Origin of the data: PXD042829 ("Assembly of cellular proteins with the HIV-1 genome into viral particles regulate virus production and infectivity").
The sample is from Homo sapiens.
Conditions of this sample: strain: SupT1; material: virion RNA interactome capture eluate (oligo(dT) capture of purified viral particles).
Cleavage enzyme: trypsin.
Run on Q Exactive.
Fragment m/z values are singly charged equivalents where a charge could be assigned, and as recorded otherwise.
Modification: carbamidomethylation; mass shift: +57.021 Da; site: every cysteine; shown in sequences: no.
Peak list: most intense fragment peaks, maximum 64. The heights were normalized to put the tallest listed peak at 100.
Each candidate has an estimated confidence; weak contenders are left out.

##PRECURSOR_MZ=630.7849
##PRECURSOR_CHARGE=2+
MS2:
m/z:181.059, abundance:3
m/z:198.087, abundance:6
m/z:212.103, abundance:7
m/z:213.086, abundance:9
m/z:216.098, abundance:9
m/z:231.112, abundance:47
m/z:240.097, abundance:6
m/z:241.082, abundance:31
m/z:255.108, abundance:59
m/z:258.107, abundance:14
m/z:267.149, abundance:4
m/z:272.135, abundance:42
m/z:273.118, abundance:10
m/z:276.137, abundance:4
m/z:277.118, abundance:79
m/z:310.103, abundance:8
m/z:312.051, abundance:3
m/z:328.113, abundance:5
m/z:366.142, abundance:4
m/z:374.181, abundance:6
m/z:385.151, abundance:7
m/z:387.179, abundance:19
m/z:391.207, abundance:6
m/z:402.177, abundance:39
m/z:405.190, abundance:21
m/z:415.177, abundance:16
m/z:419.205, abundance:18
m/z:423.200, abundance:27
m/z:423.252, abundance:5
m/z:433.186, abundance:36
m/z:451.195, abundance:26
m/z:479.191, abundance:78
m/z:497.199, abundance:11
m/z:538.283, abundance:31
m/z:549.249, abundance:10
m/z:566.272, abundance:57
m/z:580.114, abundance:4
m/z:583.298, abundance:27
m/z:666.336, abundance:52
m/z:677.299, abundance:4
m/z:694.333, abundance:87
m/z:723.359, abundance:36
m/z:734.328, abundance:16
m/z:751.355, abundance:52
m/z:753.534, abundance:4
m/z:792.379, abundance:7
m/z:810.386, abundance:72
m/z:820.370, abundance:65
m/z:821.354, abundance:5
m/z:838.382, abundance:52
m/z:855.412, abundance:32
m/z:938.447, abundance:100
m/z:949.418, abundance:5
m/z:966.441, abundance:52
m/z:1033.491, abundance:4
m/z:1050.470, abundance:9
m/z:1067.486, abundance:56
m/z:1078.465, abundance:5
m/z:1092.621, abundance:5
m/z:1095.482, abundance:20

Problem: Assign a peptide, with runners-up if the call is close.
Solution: DRFFQGSQEF (0.99)

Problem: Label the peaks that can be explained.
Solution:
198.087: internal SQ-H2O
216.098: internal SQ
240.097: internal QE-H2O
255.108: b2-NH3
258.107: internal QE
272.135: b2
273.118: internal QGS
277.118: y2-H2O
391.207: a3
402.177: b3-NH3
419.205: b3
423.200: internal FFQ
549.249: b4-NH3
566.272: b4
666.336: a5
677.299: b5-NH3
694.333: b5
723.359: a6
734.328: b6-NH3
751.355: b6
810.386: a7
820.370: b7-H2O
821.354: b7-NH3
838.382: b7
938.447: a8
949.418: b8-NH3
966.441: b8
1067.486: a9
1078.465: b9-NH3
1095.482: b9

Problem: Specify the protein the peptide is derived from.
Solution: Zinc finger CCCH-type antiviral protein 1 (ZC3HAV1, Q7Z2W4), residues 251 to 260.

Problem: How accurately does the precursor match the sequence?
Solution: Computed m/z 630.7858, giving -1.5 ppm error.

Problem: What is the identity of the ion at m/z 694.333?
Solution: The peak at m/z 694.333 comes from b5, that is, the first 5 residues (DRFFQ), charge 1+.